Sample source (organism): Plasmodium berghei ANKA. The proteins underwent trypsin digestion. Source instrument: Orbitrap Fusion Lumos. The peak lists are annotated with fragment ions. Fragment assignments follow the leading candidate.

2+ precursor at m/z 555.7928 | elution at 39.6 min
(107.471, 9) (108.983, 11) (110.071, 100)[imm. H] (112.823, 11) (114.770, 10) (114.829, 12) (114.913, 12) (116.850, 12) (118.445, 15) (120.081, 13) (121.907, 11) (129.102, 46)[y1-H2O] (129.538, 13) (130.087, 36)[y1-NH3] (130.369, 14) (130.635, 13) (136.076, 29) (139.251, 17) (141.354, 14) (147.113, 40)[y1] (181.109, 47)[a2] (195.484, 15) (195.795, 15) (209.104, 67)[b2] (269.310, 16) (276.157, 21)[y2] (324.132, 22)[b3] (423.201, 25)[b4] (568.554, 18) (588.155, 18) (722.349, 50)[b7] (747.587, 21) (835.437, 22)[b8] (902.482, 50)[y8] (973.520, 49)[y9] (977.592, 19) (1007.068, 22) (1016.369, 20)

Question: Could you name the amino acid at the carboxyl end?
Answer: K = lysine.

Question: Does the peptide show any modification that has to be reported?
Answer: No.

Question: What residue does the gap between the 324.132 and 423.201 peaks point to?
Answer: Delta = 99.069; match: valine (V) (residue mass 99.068).

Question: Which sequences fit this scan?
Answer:
#1 HADVVAELEK 99%

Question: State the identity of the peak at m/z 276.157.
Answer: Identity of m/z 276.157: y2 - the last 2 residues (EK), charge 1+.

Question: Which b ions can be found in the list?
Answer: b2, b3, b4, b7 and b8.